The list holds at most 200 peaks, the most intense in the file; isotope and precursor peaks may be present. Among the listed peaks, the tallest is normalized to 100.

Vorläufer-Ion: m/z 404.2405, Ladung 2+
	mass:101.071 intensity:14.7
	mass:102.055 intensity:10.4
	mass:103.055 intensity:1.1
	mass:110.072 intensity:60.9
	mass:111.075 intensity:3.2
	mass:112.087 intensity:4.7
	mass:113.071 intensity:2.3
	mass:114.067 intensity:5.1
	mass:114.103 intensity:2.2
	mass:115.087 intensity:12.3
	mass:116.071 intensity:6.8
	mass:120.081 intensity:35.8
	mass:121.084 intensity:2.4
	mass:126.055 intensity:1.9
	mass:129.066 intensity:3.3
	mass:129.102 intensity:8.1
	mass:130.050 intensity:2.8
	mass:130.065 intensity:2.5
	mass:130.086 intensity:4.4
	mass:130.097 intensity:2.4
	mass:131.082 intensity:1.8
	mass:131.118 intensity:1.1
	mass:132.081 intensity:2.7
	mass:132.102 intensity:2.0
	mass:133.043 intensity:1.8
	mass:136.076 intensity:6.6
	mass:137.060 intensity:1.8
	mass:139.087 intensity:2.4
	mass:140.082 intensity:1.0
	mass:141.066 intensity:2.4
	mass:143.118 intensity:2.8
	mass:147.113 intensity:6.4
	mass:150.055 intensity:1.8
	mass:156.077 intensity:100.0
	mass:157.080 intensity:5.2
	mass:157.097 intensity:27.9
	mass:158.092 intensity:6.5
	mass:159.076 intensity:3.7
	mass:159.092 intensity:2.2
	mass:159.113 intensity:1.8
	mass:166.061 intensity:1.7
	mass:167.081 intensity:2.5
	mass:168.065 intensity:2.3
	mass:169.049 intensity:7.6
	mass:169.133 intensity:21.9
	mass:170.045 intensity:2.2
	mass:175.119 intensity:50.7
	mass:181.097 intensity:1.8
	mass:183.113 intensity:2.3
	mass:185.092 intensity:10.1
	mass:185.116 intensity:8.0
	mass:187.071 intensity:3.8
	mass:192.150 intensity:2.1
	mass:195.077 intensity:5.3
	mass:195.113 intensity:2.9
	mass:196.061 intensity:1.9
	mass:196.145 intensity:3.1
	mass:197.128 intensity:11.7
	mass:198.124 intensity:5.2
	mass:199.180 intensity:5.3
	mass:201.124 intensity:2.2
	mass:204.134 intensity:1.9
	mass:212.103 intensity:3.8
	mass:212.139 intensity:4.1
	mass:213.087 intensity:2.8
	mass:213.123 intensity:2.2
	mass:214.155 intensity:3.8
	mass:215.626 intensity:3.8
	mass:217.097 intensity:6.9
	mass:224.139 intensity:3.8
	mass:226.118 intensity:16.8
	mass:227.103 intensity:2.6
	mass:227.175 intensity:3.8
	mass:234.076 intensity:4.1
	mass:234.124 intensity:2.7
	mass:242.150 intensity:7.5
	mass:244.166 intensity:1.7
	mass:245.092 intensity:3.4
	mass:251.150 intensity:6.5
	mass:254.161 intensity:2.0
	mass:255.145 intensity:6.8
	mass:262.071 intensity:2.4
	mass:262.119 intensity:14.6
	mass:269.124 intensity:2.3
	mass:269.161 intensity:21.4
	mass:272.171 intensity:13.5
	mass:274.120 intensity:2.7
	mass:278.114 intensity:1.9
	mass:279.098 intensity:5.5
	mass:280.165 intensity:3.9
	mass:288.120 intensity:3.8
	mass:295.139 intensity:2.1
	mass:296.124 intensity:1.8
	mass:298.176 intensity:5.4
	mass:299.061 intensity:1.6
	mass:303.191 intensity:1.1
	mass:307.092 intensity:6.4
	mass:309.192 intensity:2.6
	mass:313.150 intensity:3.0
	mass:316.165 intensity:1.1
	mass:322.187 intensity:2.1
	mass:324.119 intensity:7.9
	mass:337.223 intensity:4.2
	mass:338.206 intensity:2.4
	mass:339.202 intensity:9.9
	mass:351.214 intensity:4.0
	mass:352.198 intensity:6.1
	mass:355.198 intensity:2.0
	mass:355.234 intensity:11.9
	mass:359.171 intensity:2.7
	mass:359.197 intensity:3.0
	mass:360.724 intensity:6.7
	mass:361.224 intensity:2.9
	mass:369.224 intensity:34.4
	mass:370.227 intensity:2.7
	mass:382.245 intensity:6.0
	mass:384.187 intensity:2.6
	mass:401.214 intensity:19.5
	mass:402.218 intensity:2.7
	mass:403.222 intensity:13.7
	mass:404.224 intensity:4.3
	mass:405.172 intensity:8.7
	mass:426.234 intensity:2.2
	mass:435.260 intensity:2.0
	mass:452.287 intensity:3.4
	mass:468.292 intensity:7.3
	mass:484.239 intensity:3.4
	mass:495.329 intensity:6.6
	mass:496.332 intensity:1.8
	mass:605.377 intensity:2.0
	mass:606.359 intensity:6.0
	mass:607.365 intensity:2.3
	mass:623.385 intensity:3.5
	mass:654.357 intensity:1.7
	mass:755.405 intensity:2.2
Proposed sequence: SPQLLIH
Certainty: high
Modifications: none
Calculated mass: 806.4650 Da
Explained intensity: 35%
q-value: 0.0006
Specificity: one end was not made by the enzyme
Fragment ions:
ion	m/z
imm(Q)	101.071
imm(H)	110.072
imm(H) isotope	111.075
y1	156.077
y1 isotope	157.080
a2	157.097
b2-H2O	167.081
b2	185.092
y2-H2O	251.150
y2	269.161
b3-H2O	295.139
b3-NH3	296.124
b3	313.150
PQL internal	339.202
QLL internal	355.234
y6 2+	360.724
y6 2+ isotope	361.224
y3	382.245
b4	426.234
PQLL internal	452.287
y4	495.329
y4 isotope	496.332
y5-NH3	606.359
y5-NH3 isotope	607.365
y5	623.385

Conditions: Derived from Rattus norvegicus. Proteins were subjected to digestion with trypsin.